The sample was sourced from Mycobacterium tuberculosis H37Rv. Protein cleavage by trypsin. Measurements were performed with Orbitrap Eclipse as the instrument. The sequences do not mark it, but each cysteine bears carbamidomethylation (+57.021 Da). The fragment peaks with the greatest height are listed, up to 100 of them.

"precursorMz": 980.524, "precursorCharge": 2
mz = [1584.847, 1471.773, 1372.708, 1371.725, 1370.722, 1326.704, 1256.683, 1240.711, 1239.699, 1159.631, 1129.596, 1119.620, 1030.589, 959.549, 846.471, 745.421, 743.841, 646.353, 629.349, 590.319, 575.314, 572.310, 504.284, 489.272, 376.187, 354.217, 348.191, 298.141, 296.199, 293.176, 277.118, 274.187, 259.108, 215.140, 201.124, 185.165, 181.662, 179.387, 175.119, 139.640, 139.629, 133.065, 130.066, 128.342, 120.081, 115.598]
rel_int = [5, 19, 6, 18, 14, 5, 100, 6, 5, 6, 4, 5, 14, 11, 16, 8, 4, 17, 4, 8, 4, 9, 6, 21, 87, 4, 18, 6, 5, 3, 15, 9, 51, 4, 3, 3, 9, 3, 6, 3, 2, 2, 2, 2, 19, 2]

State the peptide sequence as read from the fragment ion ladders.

Precursor neutral mass is 1959.033 Da (m/z 980.524, charge state 2+).

The y-ion series, read from the C-terminus, with a start of 19.018 (water plus a proton):
y1 175.119: +156.101 = R
y2 274.187: +99.068 = V
y4 504.284: +230.097 = possibly E + T, or M + V
y5 575.314: +71.030 = A
y6 646.353: +71.039 = A
y7 745.421: +99.068 = V
y8 846.471: +101.050 = T
y9 959.549: +113.078 = L/I
y10 1030.589: +71.040 = A
y11 1159.631: +129.042 = E
y12 1256.683: +97.052 = P
y13 1370.722: +114.039 = N
y14 1471.773: +101.051 = T
y15 1584.847: +113.074 = L/I
Taking the last y ion from MH+ leaves 375.19 = a gap of unknown composition

Stepping through the b ions from the N-terminus, beginning from a proton (1.007):
b2 277.118: +276.111 = possibly E + F
b3 376.187: +99.069 = V
b4 489.272: +113.085 = L/I
b5 590.319: +101.047 = T

Putting the steps together: (276.111 Da)VLTNPEALTVAA(230.097 Da)VR. This is not a full sequence. I and L are not distinguished.

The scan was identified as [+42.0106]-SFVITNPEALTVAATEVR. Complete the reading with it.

- [+42.0106]-SF: calculated 276.111, observed 276.111
- TE: calculated 230.090, observed 230.097
Calculated mass 1959.031 Da; observed 1959.033 Da.

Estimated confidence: 99%
Ions assigned: imm(F) 120.081, y1 175.119, TV internal 201.124, IT internal 215.140, b2-H2O 259.108, y2 274.187, b2 277.118, PEA internal 298.141, a3 348.191, b3 376.187, b4 489.272, y4 504.284, b5-H2O 572.310, y5 575.314, b5 590.319, y6 646.353, y7 745.421, y8 846.471, y9 959.549, y10 1030.589, y11 1159.631, y12 1256.683, y13 1370.722, y13 M+1 1371.725, y14 1471.773, y15 1584.847